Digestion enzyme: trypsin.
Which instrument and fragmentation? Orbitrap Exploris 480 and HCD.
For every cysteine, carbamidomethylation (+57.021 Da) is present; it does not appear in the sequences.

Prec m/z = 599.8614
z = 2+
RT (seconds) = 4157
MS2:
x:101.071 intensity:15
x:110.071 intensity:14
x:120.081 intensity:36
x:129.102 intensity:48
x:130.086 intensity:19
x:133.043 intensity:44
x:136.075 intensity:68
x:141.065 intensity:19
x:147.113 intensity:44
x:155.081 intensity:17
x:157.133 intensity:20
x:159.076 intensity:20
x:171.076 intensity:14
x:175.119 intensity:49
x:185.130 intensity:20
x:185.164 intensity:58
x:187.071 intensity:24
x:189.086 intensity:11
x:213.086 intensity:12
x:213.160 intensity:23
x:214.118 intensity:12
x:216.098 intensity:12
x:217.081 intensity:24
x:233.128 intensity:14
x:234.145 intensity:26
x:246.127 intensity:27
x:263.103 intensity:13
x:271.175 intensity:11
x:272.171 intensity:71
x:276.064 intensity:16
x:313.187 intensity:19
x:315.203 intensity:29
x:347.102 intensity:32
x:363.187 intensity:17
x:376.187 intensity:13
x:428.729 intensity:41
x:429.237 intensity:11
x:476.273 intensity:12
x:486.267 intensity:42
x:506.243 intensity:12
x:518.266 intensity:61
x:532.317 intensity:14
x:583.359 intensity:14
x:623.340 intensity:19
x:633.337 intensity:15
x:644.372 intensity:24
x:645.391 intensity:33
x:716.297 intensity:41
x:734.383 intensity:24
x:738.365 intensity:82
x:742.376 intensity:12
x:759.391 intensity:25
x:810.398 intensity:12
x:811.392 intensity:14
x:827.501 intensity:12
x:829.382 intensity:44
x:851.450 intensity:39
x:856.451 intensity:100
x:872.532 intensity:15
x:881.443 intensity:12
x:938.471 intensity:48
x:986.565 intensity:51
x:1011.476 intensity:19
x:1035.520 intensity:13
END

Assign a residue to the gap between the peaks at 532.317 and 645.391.
The distance between the peaks is 113.074, which fits the residue mass of leucine or isoleucine (L/I), 113.084.

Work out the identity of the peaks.
y1 at 147.11, y5 at 532.32, y6 at 645.39, y8 at 872.53, y9 at 986.57, b2 at 213.16, y1-H2O at 129.10, y1-NH3 at 130.09, b8-NH3 at 851.45, a2 at 185.16

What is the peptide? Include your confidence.
VINNLLSNAIK
Reliability: firm
Probably co-isolated: ADCIDFLESK/2 at m/z 599.28, with b2 at 187.07, y2 at 234.15, b3 at 347.10, y3 at 363.19, y4 at 476.27, y5 at 623.34, y6 at 738.37, y8 at 1011.48